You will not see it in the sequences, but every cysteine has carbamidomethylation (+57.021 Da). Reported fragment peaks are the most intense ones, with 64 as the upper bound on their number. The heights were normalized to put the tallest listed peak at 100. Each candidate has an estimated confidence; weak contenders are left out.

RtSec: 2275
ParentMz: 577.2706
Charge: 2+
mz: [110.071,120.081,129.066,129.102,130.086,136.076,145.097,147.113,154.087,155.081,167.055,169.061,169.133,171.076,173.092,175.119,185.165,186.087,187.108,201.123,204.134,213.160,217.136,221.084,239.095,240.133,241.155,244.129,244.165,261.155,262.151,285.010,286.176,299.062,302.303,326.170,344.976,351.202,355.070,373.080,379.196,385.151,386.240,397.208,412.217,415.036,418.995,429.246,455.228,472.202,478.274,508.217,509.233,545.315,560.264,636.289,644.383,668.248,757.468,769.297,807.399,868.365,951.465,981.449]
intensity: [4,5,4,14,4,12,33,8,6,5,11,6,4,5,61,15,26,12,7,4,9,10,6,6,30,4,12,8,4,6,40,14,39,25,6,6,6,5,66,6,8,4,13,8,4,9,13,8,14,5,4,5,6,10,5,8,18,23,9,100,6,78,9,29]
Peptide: TAIVTCMDSR
ID confidence: confident
Modifications: only the fixed ones | Formula: C45H80N14O17S2 | Observed mass: 1152.527 Da
Annotated peaks:
  175.119 y1 +R
  262.151 y2 +S
  508.217 y4 +MD
  668.248 y5 +C
  769.297 y6 +T
  385.151 y6^2
  868.365 y7 +V
  981.449 y8 +I
  173.092 b2 +TA
  286.176 b3 +I
  155.081 b2-H2O
  145.097 a2
  185.165 internal IV-CO
  201.123 internal VT
  213.160 internal IV

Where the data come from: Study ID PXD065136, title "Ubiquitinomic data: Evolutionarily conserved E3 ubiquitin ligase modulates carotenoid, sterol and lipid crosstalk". The sample derives from Phaffia rhodozyma. Conditions of this sample: strain: CBS 6938; genotype: wild type; material: cells; time: 12 h culture; extract: K-ε-GG ubiquitin remnant peptide enrichment. Proteins were cut into peptides with trypsin. Run on Q Exactive HF-X, fragmented with HCD.